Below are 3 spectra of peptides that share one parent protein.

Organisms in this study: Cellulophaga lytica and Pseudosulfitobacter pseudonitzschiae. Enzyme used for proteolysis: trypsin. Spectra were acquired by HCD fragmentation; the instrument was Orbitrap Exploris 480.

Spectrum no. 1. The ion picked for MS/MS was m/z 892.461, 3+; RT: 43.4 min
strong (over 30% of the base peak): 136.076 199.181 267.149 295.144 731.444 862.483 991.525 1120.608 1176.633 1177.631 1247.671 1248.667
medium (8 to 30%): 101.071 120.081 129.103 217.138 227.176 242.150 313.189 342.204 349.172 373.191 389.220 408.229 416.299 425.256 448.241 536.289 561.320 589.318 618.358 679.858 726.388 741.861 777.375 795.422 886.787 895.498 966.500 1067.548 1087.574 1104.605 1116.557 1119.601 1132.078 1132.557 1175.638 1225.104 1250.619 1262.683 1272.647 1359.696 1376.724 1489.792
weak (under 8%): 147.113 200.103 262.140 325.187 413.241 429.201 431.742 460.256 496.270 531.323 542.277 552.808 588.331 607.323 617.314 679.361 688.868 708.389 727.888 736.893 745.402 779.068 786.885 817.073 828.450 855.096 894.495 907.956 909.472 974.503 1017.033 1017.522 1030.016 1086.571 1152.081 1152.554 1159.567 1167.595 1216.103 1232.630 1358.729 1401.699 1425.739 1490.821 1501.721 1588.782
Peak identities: 147.113 y1; 416.299 y3; 531.323 y4; 618.358 y5; 731.444 y6; 862.483 y7; 431.742 y7++; 991.525 y8; 496.270 y8++; 1104.605 y9; 552.808 y9++; 1175.638 y10; 588.331 y10++; 1262.683 y11; 1425.739 y12; 1588.782 y13; 909.472 y15++; 966.500 y16++; 1017.033 y17++; 1067.548 y18++; 1132.078 y19++; 1167.595 y20++; 1225.104 y21++; 817.073 y21+++; 227.176 b2; 342.204 b3; 413.241 b4; 542.277 b5; 1087.574 b10; 1250.619 b11; 129.103 y1-H2O; 974.503 y8-NH3; 1216.103 y21-H2O++; 1272.647 y22-H2O++; 1232.630 b11-H2O; 617.314 b11-NH3++; 741.861 b13-H2O++; 777.375 b14-H2O++; 199.181 a2; 886.787 precursor-NH3+++; 429.201 int LDAE; 136.076 immonium Y
Possible identities:
- LLDAETTNKTYYSALEMLSDLRK: 99%

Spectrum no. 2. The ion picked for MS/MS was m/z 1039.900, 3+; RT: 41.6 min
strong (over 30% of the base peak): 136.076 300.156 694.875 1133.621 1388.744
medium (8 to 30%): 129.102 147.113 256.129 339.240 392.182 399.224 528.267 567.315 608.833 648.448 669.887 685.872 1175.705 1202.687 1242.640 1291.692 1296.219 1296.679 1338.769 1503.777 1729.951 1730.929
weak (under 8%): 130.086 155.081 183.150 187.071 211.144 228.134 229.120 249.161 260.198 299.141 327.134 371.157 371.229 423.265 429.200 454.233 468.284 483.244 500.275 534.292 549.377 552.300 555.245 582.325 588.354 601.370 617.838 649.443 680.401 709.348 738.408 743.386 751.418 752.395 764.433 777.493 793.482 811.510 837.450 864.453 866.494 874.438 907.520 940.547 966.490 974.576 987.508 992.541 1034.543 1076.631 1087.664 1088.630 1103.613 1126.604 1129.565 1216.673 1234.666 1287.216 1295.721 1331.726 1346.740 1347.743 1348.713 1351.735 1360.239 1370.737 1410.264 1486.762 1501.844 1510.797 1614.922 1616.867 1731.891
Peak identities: 147.113 y1; 260.198 y2; 423.265 y3; 552.300 y4; 680.401 y5; 793.482 y6; 907.520 y7; 1133.621 y9; 567.315 y9++; 1234.666 y10; 617.838 y10++; 1291.692 y11; 1388.744 y12; 694.875 y12++; 1503.777 y13; 752.395 y13++; 1616.867 y14; 1126.604 y19++; 1295.721 y22++; 1360.239 y23++; 187.071 b2; 300.156 b3; 399.224 b4; 528.267 b5; 738.408 b7; 866.494 b8; 1076.631 b10; 1175.705 b11; 588.354 b11++; 1338.769 b12; 669.887 b12++; 1501.844 b13; 751.418 b13++; 1614.922 b14; 1729.951 b15; 129.102 y1-H2O; 130.086 y1-NH3; 534.292 y4-H2O; 1216.673 y10-H2O; 608.833 y10-H2O++; 1370.737 y12-H2O; 685.872 y12-H2O++; 1486.762 y13-NH3; 743.386 y13-H2O++; 1287.216 y22-NH3++; 1351.735 y23-NH3++; 371.229 a4; 500.275 a5; 155.081 int PG; 183.150 int PI-CO; 211.144 int PI; 228.134 int NL; 229.120 int VE; 256.129 int PGT; 299.141 int YY-CO; 327.134 int YY; 339.240 int PIK; 371.157 int DPGT; 392.182 int YLD; 454.233 int PENL; 468.284 int EPIK; 549.377 int PIKPI; 555.245 int YYLD; 582.325 int PENLK; 648.448 int PIKPIV; 136.076 immonium Y; 1296.219 y22++ isotope
Possible identities:
- GELVEPIKPIVYYLDPGTPENLKEYIK: 99%

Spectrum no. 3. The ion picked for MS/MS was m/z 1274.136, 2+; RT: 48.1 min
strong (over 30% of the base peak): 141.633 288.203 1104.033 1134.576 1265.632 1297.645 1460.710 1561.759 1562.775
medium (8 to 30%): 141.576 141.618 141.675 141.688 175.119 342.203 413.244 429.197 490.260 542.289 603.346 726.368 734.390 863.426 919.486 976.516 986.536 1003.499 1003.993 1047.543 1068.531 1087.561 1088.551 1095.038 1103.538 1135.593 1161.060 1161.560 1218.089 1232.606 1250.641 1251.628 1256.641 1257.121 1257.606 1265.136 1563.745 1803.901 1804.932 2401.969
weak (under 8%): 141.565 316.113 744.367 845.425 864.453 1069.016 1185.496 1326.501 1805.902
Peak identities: 175.119 y1; 288.203 y2; 490.260 y4; 603.346 y5; 734.390 y6; 863.426 y7; 976.516 y8; 1047.543 y9; 1134.576 y10; 1297.645 y11; 1460.710 y12; 1561.759 y13; 845.425 y14++; 1803.901 y15; 1003.499 y17++; 1103.538 y19++; 1161.060 y20++; 342.203 b3; 413.244 b4; 542.289 b5; 744.367 b7; 1087.561 b10; 1250.641 b11; 1095.038 y19-NH3++; 726.368 b7-H2O; 1232.606 b11-H2O; 1265.136 precursor-H2O++; 1265.632 precursor-NH3++; 316.113 int DAE; 429.197 int LDAE; 1003.993 y17++ isotope; 1104.033 y19++ isotope; 1161.560 y20++ isotope; 1562.775 y13 isotope
Possible identities:
- LLDAETTNKTYYSALEMLSDLR: 99%

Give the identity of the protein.
Zinc-dependent metalloprotease (Celly_1656, F0RAS4, Cellulophaga lytica).

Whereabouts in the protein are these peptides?
GELVEPIKPIVYYLDPGTPENLKEYIK (303-329), LLDAETTNKTYYSALEMLSDLR (703-724), LLDAETTNKTYYSALEMLSDLRK (703-725).

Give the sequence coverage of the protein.
The peptides include 50 of the 818 residues of the protein (6%).